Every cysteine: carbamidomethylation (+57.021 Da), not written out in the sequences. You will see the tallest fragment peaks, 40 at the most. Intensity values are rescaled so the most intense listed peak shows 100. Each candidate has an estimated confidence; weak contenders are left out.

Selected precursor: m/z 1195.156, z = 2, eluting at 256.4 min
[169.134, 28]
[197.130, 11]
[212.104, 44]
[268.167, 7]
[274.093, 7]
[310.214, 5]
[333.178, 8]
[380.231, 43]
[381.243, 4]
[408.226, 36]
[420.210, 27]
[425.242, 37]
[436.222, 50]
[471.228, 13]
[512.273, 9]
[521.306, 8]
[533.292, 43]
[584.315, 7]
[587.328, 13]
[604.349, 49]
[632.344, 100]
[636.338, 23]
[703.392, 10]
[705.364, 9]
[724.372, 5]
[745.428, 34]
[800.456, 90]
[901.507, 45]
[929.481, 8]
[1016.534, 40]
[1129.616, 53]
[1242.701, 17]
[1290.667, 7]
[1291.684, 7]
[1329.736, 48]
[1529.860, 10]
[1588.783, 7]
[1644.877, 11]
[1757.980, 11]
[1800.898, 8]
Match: (-17.03)-QLPNPVLDSISIIDTPGILSGEK
Est. probability: 0.99
Modified residues: cyclisation to pyroglutamate on the N-terminus
Neutral mass: 2388.297 Da
Peak labels: 333.178: y3, 420.210: y4, 533.292: y5, 800.456: y8, 901.507: y9, 1016.534: y10, 1129.616: y11, 1242.701: y12, 1329.736: y13, 1529.860: y15, 1644.877: y16, 1757.980: y17, 436.222: b4, 632.344: b6, 745.428: b7, 929.481: b9-H2O, 197.130: a2, 408.226: a4, 604.349: a6, 212.104: int PN, 268.167: int PGI, 310.214: int PVL, 425.242: int PVLD, 512.273: int PVLDS, 636.338: int PNPVLD

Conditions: Taxon: Homo sapiens. Experimental condition: material: colon mucosa biopsy (sigmoid); clinical group: healthy control; method: nanoLC C18, Q Exactive Plus, positive DDA, label-free. Spectra were acquired by HCD fragmentation.